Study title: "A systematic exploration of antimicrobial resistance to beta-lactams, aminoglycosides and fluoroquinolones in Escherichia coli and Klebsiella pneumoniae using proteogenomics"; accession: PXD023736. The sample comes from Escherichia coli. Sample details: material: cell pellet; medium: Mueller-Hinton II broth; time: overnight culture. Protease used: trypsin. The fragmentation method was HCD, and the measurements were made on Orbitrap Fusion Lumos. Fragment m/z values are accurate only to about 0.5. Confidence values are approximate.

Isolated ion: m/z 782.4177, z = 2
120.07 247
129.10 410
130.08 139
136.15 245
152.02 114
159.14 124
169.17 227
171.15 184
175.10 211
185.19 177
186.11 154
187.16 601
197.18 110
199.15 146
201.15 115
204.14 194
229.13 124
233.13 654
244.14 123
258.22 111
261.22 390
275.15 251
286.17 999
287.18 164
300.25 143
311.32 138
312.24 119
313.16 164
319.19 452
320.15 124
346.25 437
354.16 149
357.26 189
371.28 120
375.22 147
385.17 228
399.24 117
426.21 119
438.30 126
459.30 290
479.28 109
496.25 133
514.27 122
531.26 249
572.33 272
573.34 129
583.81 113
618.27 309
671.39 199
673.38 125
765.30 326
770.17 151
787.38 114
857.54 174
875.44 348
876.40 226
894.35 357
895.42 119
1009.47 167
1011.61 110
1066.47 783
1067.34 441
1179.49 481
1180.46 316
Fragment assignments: 204.14 y2; 275.15 y3; 346.25 y4; 459.30 y5; 572.33 y6; 671.39 y7; 857.54 y9; 261.22 b2; 375.22 b3; 129.10 y1-H2O; 187.16 y2-NH3; 357.26 b3-H2O; 875.44 b8-H2O; 120.07 a1; 233.13 a2; 573.34 y6 13C
Possible peptides:
1. M(+15.99)LNNAM(+15.99)SVVILAAGK 99%
Modifications: oxidation on M1 and oxidation on M6 | Calculated mass: 1562.8160 Da | Precursor error: +3.1 ppm | Share of listed intensity explained: 33% | Bond coverage: 9 of 14 | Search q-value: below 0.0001 | Organism: Escherichia coli | Order not shown by the fragments: M1-L2, N4-M6, S7-V8, G14-K15